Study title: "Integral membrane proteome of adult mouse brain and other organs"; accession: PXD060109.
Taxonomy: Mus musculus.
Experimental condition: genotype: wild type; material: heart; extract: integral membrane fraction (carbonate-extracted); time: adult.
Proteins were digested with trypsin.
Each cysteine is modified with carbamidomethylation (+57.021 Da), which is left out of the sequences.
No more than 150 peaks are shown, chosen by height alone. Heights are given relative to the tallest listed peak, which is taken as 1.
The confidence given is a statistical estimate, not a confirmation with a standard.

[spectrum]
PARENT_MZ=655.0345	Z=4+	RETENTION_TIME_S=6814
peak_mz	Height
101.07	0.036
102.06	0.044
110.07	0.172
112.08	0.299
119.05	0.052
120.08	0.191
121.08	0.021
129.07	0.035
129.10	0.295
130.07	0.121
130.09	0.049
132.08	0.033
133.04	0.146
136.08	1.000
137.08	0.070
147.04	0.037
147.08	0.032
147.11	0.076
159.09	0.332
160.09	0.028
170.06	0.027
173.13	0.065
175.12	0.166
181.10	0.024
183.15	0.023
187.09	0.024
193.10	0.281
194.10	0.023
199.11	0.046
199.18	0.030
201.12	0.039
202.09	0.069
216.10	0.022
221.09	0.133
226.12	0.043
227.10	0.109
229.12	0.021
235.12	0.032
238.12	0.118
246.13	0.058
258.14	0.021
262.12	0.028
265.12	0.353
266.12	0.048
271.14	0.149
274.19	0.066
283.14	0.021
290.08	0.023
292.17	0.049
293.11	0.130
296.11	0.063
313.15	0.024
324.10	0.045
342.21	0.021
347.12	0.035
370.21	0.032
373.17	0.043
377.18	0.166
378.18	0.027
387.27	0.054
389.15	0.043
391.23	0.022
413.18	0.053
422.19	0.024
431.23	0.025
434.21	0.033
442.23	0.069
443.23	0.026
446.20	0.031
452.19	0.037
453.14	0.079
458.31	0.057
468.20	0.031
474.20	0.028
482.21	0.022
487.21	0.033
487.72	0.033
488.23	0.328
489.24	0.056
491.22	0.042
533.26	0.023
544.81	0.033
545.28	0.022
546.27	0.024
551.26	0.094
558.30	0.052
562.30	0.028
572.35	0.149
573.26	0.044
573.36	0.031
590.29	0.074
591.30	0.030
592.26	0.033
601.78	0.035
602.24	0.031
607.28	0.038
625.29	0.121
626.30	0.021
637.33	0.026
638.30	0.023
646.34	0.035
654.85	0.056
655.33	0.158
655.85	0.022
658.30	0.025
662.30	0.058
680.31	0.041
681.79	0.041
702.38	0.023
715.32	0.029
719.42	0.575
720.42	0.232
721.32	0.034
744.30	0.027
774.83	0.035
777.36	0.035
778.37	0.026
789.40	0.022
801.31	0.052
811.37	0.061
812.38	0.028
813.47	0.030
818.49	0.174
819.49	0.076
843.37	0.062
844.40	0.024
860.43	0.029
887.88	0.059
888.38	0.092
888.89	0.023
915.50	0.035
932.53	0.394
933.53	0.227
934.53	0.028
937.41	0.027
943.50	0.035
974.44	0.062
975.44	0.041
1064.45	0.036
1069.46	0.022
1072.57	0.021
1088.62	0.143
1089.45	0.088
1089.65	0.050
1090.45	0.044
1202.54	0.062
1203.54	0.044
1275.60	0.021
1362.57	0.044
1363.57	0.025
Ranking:
1) YECYKVPEWCLDYWHPS[+27.9949]EK (85%)
Modified residues: formylation on S17
Calculated mass: 2616.1090 Da
Error: -0.0 ppm
Share of listed intensity explained: 42%
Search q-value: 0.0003
From protein: NADH dehydrogenase [ubiquinone] 1 beta subcomplex subunit 9 (Ndufb9, Q9CQJ8)
Residues: 94-112
Taxon: Mus musculus
Order not shown by the fragments: Y1-E2, Y4-K5, P7-E8, P16-E18
Matched peaks: 147.11 -> y1; 488.23 -> y4; 625.29 -> y5; 313.15 -> y5++; 811.37 -> y6; 974.44 -> y7; 487.72 -> y7++; 1089.45 -> y8; 1202.54 -> y9; 601.78 -> y9++; 1362.57 -> y10; 681.79 -> y10++; 774.83 -> y11++; 887.88 -> y13++; 592.26 -> y13+++; 937.41 -> y14++; 293.11 -> b2; 453.14 -> b3; 744.30 -> b5; 843.37 -> b6; 422.19 -> b6++; 1069.46 -> b8; 129.10 -> y1-H2O; 130.09 -> y1-NH3; 258.14 -> y2-H2O; 373.17 -> y3-H2O; 187.09 -> y3-H2O++; 607.28 -> y5-H2O; 413.18 -> b6-H2O++; 265.12 -> a2; 389.15 -> int. CLD; 391.23 -> int. YKV; 452.19 -> int. CYK; 487.21 -> int. YWH; 551.26 -> int. CYKV; 102.06 -> Imm-E; 110.07 -> Imm-H; 133.04 -> Imm-C(cam); 136.08 -> Imm-Y; 159.09 -> Imm-W; 137.08 -> Imm-Y isotope; 160.09 -> Imm-W isotope; 266.12 -> a2 isotope; 489.24 -> y4 isotope; 626.30 -> y5 isotope; 812.38 -> y6 isotope; 888.38 -> y13++ isotope; 888.89 -> y13++ 2nd isotope; 975.44 -> y7 isotope; 1090.45 -> y8 isotope; 1203.54 -> y9 isotope; 1363.57 -> y10 isotope